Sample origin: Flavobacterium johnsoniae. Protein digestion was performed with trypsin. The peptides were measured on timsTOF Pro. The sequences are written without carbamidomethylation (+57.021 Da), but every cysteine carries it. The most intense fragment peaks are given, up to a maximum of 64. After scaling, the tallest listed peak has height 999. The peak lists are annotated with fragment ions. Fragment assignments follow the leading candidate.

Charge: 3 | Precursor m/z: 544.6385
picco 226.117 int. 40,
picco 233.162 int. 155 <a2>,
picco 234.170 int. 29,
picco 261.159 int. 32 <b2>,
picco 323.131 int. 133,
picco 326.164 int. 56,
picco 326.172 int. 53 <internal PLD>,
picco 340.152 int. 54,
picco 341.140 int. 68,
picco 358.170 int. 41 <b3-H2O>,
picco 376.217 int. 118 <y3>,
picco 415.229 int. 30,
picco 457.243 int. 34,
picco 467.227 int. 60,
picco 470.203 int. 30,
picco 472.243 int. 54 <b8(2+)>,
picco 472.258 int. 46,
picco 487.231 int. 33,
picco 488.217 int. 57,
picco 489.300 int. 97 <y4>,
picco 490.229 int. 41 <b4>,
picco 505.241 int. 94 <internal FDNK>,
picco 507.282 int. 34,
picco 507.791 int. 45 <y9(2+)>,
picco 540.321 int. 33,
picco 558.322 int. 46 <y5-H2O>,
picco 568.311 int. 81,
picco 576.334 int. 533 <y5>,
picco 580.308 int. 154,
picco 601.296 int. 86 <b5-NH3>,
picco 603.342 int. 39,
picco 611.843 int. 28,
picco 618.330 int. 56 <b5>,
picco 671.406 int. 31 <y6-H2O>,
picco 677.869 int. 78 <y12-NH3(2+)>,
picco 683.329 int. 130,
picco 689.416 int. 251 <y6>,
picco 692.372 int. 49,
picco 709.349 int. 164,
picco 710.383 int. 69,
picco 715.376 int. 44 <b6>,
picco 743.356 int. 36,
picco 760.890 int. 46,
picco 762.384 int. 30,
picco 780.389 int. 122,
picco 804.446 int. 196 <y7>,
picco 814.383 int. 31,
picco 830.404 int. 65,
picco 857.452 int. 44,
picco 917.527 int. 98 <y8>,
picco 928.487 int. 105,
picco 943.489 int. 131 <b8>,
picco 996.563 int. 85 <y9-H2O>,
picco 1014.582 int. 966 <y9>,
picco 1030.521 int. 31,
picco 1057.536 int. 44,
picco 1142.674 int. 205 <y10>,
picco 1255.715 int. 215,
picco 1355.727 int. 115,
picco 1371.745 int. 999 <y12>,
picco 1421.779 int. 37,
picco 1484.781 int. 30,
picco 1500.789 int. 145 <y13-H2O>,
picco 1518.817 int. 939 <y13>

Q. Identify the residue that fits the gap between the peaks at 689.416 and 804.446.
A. The separation is 115.030, consistent with aspartate (D) at residue mass 115.027.

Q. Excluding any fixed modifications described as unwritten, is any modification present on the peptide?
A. No modifications to list.

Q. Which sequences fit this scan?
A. {"LFDNKPLDISLTQK": "99%"}